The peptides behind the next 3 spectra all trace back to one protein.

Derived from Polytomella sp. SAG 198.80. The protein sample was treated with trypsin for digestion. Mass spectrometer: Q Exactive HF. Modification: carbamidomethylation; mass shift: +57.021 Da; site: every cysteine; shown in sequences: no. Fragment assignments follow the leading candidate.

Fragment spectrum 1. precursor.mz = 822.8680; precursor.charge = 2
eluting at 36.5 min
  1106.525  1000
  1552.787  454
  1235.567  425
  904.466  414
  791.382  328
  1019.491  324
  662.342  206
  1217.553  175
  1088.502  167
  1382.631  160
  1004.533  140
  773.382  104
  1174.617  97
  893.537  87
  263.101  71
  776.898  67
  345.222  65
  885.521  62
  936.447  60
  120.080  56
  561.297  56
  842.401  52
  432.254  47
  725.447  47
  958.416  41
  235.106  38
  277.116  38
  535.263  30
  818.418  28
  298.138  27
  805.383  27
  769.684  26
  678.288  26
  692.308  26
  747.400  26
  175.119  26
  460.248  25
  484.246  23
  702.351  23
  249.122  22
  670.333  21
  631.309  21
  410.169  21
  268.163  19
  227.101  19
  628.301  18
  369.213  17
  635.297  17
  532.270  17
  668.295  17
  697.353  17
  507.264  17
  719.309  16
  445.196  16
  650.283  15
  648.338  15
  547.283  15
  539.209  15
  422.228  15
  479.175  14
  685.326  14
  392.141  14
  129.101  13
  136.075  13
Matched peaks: 120.08 imm. F | 175.12 y1 | 235.11 a2 | 249.12 internal FE-CO | 263.10 b2 | 277.12 internal FE | 345.22 y3 | 392.14 internal DFE | 410.17 b3 | 460.25 y4 | 479.18 internal DFES | 539.21 b4 | 561.30 y5 | 662.34 y6 | 791.38 y7 | 904.47 y8 | 1019.49 y9 | 1106.53 y10 | 1217.55 y11-H2O | 1235.57 y11 | 1382.63 y12
Potential peptides:
* FDFESDLETTDAVR | 99%

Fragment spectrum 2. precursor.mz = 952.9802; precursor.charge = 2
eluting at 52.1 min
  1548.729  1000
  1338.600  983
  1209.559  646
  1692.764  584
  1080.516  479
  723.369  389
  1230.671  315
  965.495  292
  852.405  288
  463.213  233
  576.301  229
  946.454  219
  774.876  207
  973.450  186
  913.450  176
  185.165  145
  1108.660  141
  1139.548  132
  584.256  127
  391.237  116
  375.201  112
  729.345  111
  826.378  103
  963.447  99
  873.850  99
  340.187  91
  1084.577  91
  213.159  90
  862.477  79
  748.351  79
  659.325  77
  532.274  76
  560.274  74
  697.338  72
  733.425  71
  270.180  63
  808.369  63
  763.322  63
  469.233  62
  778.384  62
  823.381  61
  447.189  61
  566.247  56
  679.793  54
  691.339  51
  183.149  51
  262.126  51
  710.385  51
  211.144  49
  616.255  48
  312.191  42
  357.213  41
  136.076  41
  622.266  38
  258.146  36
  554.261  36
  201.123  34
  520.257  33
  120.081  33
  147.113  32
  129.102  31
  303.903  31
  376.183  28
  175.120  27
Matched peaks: 120.08 imm. F | 129.10 y1-H2O | 147.11 y1 | 183.15 internal PL-CO | 185.17 a2 | 201.12 internal IS | 211.14 internal PL | 213.16 b2 | 258.15 internal IGS | 270.18 b3 | 340.19 internal PLE | 357.21 b4 | 376.18 y3 | 463.21 y4 | 576.30 y5 | 584.26 internal PLEED | 697.34 internal PLEEDL | 723.37 y6 | 774.88 y13(2+) | 852.41 y7 | 965.50 y8 | 1080.52 y9 | 1209.56 y10 | 1338.60 y11 | 1548.73 y13
Potential peptides:
* VIGSPLEEDLEFISNDK | 99%

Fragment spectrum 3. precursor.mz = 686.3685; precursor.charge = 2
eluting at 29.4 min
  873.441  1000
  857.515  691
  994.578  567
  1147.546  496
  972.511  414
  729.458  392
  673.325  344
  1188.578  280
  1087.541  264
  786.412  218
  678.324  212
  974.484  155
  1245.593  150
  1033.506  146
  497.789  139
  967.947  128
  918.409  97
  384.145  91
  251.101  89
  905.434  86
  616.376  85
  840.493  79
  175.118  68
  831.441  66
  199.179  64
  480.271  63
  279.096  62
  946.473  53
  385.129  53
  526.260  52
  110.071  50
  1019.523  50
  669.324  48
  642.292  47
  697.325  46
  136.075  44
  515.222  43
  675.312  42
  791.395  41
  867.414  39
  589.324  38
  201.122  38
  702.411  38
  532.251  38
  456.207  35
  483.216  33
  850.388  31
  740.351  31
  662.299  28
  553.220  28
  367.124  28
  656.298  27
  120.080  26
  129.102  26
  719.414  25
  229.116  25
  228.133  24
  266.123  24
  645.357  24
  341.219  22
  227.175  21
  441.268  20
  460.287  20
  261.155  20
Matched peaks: 110.07 imm. H | 136.08 imm. Y | 175.12 y1 | 251.10 a2 | 279.10 b2 | 497.79 y8(2+) | 515.22 b4 | 616.38 y5 | 729.46 y6 | 840.49 y7-NH3 | 857.52 y7 | 994.58 y8
Potential peptides:
* DYVHQLNLITR | 99%

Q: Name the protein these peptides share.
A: Mitogen-activated protein kinase (PPAR00522_LOCUS16205, A0A7S0VBZ4, Polytomella parva).

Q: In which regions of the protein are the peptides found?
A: DYVHQLNLITR (253-263), VIGSPLEEDLEFISNDK (264-280), FDFESDLETTDAVR (352-365).

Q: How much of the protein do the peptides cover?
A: That is 42 of 632 residues, so 7%.